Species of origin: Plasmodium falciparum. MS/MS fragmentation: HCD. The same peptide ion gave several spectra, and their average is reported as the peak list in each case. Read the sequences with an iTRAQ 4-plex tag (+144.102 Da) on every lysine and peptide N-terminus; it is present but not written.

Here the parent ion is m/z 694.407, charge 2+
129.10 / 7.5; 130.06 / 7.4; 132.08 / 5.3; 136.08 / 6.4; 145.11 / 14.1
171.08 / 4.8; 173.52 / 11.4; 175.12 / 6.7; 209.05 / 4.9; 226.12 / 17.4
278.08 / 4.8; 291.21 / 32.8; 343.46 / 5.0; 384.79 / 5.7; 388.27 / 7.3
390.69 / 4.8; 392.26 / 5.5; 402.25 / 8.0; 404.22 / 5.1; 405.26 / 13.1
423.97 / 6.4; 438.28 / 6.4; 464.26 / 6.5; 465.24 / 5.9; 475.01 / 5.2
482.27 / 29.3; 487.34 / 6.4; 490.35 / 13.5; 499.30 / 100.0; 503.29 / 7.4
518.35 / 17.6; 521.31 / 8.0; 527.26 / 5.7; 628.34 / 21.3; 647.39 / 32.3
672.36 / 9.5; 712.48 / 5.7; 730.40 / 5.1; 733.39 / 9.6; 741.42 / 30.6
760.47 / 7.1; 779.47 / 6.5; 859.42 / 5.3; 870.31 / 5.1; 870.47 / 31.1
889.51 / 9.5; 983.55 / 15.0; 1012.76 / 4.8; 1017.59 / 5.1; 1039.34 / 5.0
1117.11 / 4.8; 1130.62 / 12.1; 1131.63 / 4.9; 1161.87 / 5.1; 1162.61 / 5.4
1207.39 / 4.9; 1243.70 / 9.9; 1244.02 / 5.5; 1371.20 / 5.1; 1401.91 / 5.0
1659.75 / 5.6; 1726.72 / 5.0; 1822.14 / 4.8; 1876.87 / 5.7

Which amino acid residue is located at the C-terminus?
Arginine (R)

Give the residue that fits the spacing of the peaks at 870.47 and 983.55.
The spacing of 113.08 matches leucine or isoleucine (L/I), whose residue mass is 113.08.

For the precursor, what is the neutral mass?
Taking the proton mass 1.00728 off the m/z and then multiplying by 2 gives 1386.799 Da.

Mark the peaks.
y1 (175.12), y3 (402.25), y4 (499.30), y5 (628.34), y6 (741.42), y7 (870.47), y8 (983.55), y9 (1130.62), b2 (405.26), b3 (518.35), b4 (647.39), b5 (760.47), b6 (889.51), y4-NH3 (482.27), a3 (490.35), internal PQ (226.12), internal FLEL (503.29), cleaved tag (145.11), y9 isotope (1131.63)

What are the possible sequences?
LFLELEPQVR
Probability correct: 99%

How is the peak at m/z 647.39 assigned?
The peak at m/z 647.39 is assigned to b4, which represents the first 4 residues (LFLE), charge 1+.

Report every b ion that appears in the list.
b2, b3, b4, b5 and b6.

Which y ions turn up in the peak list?
y1, y3, y4, y5, y6, y7, y8 and y9.